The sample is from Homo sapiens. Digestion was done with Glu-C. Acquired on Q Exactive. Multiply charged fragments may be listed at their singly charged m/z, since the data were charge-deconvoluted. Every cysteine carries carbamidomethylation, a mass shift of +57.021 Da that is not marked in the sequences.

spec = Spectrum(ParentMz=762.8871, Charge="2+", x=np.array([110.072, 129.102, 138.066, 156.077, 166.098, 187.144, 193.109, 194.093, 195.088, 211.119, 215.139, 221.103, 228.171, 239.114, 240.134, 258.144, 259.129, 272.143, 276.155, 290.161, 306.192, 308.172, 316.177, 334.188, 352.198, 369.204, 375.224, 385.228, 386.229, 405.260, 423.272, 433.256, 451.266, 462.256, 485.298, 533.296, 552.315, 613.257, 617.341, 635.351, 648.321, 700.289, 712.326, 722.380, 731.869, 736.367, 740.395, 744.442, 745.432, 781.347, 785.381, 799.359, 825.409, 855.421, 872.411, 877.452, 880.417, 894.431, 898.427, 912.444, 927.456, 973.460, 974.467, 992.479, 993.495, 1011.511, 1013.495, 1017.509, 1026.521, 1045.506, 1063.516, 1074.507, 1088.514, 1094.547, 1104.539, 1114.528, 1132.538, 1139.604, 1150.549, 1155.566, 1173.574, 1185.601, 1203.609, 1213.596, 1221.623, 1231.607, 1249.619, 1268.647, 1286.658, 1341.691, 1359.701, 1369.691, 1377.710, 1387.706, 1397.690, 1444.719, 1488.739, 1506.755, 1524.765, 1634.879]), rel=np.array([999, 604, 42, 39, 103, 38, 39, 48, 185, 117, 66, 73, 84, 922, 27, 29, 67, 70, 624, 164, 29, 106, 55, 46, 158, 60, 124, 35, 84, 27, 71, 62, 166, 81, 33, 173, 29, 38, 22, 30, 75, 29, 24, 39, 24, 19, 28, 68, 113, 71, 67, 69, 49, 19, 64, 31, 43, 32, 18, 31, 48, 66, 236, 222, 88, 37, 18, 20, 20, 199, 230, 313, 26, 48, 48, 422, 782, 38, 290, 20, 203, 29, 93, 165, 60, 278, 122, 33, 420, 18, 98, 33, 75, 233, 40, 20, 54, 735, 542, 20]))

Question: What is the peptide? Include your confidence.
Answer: HTLVTTSHDASVKE, probability 99%

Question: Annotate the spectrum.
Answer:
110.072  imm(H)
239.114  b2
1132.538  b11-H2O
276.155  y2
1524.765  parent
1286.658  y12
1074.507  y10
1150.549  b11
1231.607  b12-H2O
974.467  b9-H2O
1387.706  y13
1063.516  b10
992.479  b9
1173.574  y11
1045.506  b10-H2O
533.296  y5
451.266  b4
352.198  b3
375.224  y3
1249.619  b12
211.119  a2
1359.701  b13-H2O
228.171  internal-VK
462.256  y4
648.321  y6
1377.710  b13
221.103  b2-H2O
423.272  a4
259.129  y2-NH3
785.381  y7
215.139  internal-TL
973.460  y9
872.411  y8
433.256  b4-H2O
1221.623  a12
334.188  b3-H2O
722.380  b7-H2O
187.144  internal-TL-CO
1268.647  y12-H2O
1369.691  y13-H2O
877.452  b8
635.351  b6-H2O
258.144  y2-H2O
552.315  b5
740.395  b7
1155.566  y11-H2O